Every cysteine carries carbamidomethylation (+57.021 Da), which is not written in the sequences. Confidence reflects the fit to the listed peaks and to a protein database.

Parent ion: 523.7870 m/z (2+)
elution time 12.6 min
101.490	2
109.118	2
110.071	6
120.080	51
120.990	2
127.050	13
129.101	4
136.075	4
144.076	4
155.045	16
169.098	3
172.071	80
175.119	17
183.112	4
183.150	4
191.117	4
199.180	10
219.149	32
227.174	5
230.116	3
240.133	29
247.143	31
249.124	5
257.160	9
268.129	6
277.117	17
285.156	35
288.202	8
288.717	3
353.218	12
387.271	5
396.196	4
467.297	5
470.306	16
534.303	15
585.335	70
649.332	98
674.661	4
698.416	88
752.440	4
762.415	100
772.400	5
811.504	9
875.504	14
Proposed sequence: GNILDM[Oxidation]VLR 99%
Modifications: oxidation on M6
Chemical formula: C44H79N13O14S
Cleavages seen: 7 of 8
Observed mass: 1045.559 Da
Fragment annotation:
101.490	2 ?
109.118	2 ?
110.071	6 ?
120.080	51 ?
120.990	2 ?
127.050	13 ?
129.101	4 ?
136.075	4 ?
144.076	4 a2
155.045	16 b2-NH3
169.098	3 ?
172.071	80 b2
175.119	17 y1
183.112	4 ?
183.150	4 ?
191.117	4 ?
199.180	10 IL-CO internal
219.149	32 ?
227.174	5 IL internal
230.116	3 ?
240.133	29 ?
247.143	31 ?
249.124	5 ?
257.160	9 a3
268.129	6 b3-NH3
277.117	17 ?
285.156	35 b3
288.202	8 y2
288.717	3 ?
353.218	12 ?
387.271	5 y3
396.196	4 ?
467.297	5 ?
470.306	16 y4-CH4SO
534.303	15 y4
585.335	70 y5-CH4SO
649.332	98 y5
674.661	4 ?
698.416	88 y6-CH4SO
752.440	4 ?
762.415	100 y6
772.400	5 ?
811.504	9 y7-CH4SO
875.504	14 y7

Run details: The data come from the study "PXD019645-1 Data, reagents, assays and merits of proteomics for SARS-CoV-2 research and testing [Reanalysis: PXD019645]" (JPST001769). The proteins underwent trypsin digestion. Instrument | Orbitrap Fusion Lumos.